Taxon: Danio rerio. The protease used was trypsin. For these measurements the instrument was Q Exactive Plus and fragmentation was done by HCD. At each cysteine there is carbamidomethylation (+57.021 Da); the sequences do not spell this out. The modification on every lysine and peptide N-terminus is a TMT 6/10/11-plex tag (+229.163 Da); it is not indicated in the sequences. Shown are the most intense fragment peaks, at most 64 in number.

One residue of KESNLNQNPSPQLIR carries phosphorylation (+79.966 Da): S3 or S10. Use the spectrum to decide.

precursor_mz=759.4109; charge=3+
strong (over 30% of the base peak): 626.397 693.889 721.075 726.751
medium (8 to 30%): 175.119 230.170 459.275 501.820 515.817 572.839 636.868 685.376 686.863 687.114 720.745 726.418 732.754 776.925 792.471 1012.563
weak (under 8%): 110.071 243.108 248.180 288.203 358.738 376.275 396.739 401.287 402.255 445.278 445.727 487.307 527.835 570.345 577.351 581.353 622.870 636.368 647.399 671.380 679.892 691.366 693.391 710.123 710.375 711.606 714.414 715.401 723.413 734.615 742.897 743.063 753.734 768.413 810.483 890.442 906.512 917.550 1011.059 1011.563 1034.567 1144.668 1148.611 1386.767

The modification resides on S10; written in full, KESNLNQNPS[Phospho]PQLIR. The observation of b6^2 at 572.839, b7^2 at 636.868 and b8^2 at 693.889 is consistent with S10 and inconsistent with S3.

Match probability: 99%
Ion assignments: [(726.751, "precursor-98^3"), (693.889, "b8^2"), (626.397, "y5"), (792.471, "y7-98"), (636.868, "b7^2"), (572.839, "b6^2"), (776.925, "b10-98^2"), (175.119, "y1"), (459.275, "b4^2"), (515.817, "b5^2"), (230.170, "cleaved tag"), (685.376, "b8-17^2"), (753.734, "precursor-17^3"), (1386.767, "b8"), (906.512, "y8-98"), (358.738, "b2^2"), (288.203, "y2"), (1144.668, "b6"), (401.287, "y3"), (1034.567, "y9-98"), (1148.611, "y10-98"), (890.442, "y7"), (917.550, "b4"), (396.739, "y7-98^2"), (402.255, "b3^2"), (243.108, "internal-NQ"), (445.727, "y7^2")]